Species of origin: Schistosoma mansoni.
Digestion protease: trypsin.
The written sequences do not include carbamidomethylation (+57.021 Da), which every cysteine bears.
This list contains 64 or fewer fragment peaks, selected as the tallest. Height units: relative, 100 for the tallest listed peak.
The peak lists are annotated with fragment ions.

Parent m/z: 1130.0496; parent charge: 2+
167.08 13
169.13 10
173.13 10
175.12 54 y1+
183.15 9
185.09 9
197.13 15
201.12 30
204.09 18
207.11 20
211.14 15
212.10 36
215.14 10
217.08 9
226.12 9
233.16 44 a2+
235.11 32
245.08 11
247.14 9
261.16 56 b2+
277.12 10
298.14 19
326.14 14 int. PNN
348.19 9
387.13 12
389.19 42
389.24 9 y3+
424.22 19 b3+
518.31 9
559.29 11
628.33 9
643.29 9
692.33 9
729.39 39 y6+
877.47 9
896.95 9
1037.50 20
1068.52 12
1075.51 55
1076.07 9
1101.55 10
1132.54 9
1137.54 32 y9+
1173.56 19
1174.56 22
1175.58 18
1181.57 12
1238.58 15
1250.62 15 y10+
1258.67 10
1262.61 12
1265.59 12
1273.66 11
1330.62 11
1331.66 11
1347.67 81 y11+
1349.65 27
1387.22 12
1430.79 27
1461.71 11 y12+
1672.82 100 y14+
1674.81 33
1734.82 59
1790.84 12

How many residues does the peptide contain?
18 amino acid residues.

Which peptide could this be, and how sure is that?
FIYYPNNPLTCFPNETIR
Estimated confidence: almost certain

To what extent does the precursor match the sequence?
Theoretical m/z = 1130.0488, thus error = +0.7 ppm.

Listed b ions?
b2 and b3.

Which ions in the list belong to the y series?
y1, y3, y6, y9, y10, y11, y12 and y14.

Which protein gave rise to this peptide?
FERM domain-containing protein (A0A3Q0KKE6), residues 125 to 142 (shared; other genes: 1).